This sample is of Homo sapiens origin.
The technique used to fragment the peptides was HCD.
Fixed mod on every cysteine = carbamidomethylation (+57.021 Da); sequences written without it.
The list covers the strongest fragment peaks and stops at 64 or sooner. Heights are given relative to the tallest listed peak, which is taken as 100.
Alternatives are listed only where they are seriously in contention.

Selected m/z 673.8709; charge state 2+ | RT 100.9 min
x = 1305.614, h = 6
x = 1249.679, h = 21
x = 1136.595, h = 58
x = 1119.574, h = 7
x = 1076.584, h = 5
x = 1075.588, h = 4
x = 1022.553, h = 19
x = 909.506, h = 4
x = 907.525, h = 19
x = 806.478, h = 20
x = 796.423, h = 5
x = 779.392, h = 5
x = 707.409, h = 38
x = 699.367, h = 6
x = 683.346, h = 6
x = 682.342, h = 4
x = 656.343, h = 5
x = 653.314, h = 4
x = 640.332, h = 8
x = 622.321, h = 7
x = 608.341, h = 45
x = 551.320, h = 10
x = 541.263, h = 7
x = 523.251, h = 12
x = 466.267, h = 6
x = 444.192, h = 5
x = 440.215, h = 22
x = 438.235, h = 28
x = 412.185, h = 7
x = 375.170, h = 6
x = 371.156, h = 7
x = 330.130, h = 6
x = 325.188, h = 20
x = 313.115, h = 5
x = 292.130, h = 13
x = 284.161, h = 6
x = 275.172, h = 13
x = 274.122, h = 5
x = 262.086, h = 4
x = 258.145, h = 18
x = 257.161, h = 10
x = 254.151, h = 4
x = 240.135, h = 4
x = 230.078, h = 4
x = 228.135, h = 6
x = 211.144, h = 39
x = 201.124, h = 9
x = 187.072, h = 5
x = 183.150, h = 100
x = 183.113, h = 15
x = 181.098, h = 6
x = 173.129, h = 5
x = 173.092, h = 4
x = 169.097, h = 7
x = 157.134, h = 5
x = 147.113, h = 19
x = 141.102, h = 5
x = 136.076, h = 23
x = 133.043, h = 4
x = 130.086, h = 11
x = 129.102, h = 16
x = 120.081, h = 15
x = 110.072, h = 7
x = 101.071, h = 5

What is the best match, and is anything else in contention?
#1 PLNDTVVGLYQK [99%]

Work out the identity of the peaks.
{"147.113": "y1", "275.172": "y2", "438.235": "y3", "551.320": "y4", "608.341": "y5", "707.409": "y6", "806.478": "y7", "907.525": "y8", "1022.553": "y9", "1136.595": "y10", "1249.679": "y11", "211.144": "b2", "325.188": "b3", "440.215": "b4", "541.263": "b5", "640.332": "b6", "796.423": "b8", "909.506": "b9", "129.102": "y1-H2O", "130.086": "y1-NH3", "257.161": "y2-H2O", "258.145": "y2-NH3", "1119.574": "y10-NH3", "523.251": "b5-H2O", "622.321": "b6-H2O", "779.392": "b8-NH3", "183.150": "a2", "173.129": "internal TV-CO", "183.113": "internal TV-H2O", "201.124": "internal TV", "228.135": "internal LN", "230.078": "internal ND", "292.130": "internal YQ", "101.071": "imm. Q", "136.076": "imm. Y"}

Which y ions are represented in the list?
y1, y2, y3, y4, y5, y6, y7, y8, y9, y10 and y11.